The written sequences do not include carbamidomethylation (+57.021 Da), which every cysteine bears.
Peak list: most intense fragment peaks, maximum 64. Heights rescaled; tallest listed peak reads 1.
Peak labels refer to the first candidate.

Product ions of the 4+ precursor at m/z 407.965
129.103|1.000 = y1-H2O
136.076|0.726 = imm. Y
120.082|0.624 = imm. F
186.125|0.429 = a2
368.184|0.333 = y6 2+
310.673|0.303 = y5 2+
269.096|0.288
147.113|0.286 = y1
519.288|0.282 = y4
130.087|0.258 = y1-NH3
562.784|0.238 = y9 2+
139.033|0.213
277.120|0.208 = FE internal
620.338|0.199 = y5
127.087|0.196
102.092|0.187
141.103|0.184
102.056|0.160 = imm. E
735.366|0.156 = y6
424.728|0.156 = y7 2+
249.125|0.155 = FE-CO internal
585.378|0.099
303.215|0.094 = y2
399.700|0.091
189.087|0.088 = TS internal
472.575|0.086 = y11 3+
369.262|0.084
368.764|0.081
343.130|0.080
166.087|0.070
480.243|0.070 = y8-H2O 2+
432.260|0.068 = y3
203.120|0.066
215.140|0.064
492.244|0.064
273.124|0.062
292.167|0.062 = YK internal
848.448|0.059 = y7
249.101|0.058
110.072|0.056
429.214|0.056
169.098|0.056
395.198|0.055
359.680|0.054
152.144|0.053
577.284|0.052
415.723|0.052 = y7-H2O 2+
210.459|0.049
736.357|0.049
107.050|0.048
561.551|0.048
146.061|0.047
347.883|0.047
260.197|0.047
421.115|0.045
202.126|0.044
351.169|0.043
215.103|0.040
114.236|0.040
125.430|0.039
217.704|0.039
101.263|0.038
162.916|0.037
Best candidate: NVYKFELDTSERK
Certainty: confident, 99%
PTMs: none | Monoisotopic mass: 1627.8206 Da | Bond coverage: 9 of 12 | Observed mass: 1627.831 Da

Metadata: Sample: Homo sapiens. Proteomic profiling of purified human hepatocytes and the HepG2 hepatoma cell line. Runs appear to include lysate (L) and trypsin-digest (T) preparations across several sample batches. Experimental condition: method: Q Exactive, LC-MS/MS. Enzyme: trypsin. Ion dissociation was performed by HCD.